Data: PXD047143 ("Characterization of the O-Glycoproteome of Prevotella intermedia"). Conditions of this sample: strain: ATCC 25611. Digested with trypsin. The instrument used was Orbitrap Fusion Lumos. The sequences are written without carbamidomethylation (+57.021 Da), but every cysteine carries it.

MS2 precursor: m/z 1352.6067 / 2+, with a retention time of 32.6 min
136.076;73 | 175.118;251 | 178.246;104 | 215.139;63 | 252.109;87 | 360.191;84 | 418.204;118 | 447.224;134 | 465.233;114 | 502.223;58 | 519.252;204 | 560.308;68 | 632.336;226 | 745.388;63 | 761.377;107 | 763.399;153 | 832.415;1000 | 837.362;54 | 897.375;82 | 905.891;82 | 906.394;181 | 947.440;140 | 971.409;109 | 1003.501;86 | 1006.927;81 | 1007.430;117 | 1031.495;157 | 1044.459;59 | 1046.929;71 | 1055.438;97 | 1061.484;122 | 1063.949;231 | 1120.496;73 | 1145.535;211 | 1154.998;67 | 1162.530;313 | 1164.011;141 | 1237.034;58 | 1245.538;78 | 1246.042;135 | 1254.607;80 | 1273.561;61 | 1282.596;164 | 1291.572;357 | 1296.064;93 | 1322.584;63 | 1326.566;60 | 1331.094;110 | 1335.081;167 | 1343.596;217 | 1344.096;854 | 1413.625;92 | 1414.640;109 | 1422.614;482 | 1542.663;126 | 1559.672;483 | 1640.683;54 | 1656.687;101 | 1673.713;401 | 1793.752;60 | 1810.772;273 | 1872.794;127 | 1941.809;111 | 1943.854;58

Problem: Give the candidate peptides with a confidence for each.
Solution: LTYSINAMHNHMETNDAEITNER (near certain)

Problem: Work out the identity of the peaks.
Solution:
m/z 136.076: imm(Y)
m/z 175.118: y(1)
m/z 215.139: b(2)
m/z 252.109: internal HN
m/z 360.191: b(3)-H2O
m/z 418.204: y(3)
m/z 447.224: b(4)-H2O
m/z 465.233: b(4)
m/z 502.223: y(4)-NH3
m/z 519.252: y(4)
m/z 560.308: b(5)-H2O
m/z 632.336: y(5)
m/z 745.388: b(7)-H2O
m/z 761.377: y(6)
m/z 763.399: b(7)
m/z 832.415: y(7)
m/z 837.362: y(14)++
m/z 897.375: y(15)-NH3++
m/z 905.891: y(15)++
m/z 947.440: y(8)
m/z 971.409: y(16)++
m/z 1003.501: a(9)
m/z 1006.927: y(17)++
m/z 1007.430: y(17)++ M+1
m/z 1031.495: b(9)
m/z 1044.459: y(9)-NH3
m/z 1055.438: y(18)-NH3++
m/z 1061.484: y(9)
m/z 1063.949: y(18)++
m/z 1120.496: y(19)++
m/z 1145.535: b(10)
m/z 1154.998: y(20)-H2O++
m/z 1162.530: y(10)
m/z 1164.011: y(20)++
m/z 1237.034: y(21)-NH3++
m/z 1245.538: y(21)++
m/z 1246.042: y(21)++ M+1
m/z 1254.607: a(11)
m/z 1273.561: y(11)-H2O
m/z 1282.596: b(11)
m/z 1291.572: y(11)
m/z 1296.064: y(22)++
m/z 1343.596: precursor-H2O++
m/z 1344.096: precursor-NH3++
m/z 1413.625: b(12)
m/z 1414.640: b(12) M+1
m/z 1422.614: y(12)
m/z 1559.672: y(13)
m/z 1656.687: y(14)-NH3
m/z 1673.713: y(14)
m/z 1793.752: y(15)-NH3
m/z 1810.772: y(15)
m/z 1872.794: b(16)
m/z 1941.809: y(16)